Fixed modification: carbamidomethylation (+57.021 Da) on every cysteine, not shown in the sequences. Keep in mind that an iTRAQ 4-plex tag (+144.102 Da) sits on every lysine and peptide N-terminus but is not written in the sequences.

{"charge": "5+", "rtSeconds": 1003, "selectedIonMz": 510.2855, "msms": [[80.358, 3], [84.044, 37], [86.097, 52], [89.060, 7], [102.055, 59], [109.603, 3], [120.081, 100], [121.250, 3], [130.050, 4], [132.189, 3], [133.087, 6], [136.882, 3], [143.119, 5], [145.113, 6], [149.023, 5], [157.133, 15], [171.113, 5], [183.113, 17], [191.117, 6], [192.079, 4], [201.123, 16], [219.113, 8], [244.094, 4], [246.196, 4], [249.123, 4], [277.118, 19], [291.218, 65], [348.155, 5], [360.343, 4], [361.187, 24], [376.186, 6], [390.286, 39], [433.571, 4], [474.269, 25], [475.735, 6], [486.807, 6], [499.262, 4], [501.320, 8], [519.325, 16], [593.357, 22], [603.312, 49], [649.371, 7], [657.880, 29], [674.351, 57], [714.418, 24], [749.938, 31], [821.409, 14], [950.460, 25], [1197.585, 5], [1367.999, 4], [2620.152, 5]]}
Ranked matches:
- SELEAFEVALENVRPTVEVK | 0.99
PTMs: only the fixed ones | Elemental formula: C108[13C]6H187N27[15N]2O36 | Calculated mass: 2546.3836 Da | Error: +3.0 ppm | Intensity explained: 89% | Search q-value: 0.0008 | Residues the ladder does not order: S1-E2, N12-V13, R14-V17
Peak assignments: 291.218: y1, 390.286: y2, 519.325: y3, 486.807: y7²⁺, 593.357: y9²⁺, 657.880: y10²⁺, 714.418: y11²⁺, 749.938: y12²⁺, 361.187: b2, 474.269: b3, 603.312: b4, 674.351: b5, 821.409: b6, 950.460: b7, 501.320: y3-H2O, 649.371: y10-NH3²⁺, 143.119: internal VA-CO, 171.113: internal VA, 183.113: internal TV-H2O, 191.117: internal AF-CO, 201.123: internal TV, 219.113: internal AF, 244.094: internal EN, 249.123: internal FE-CO, 277.118: internal FE, 348.155: internal EAF, 376.186: internal FEV, 499.262: internal ENVR, 84.044: imm. E-H2O, 86.097: imm. L/I, 102.055: imm. E, 120.081: imm. F

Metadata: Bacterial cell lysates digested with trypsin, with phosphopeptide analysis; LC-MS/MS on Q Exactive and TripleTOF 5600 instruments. Experimental condition: organism: Helicobacter pylori. Digestion was done with trypsin.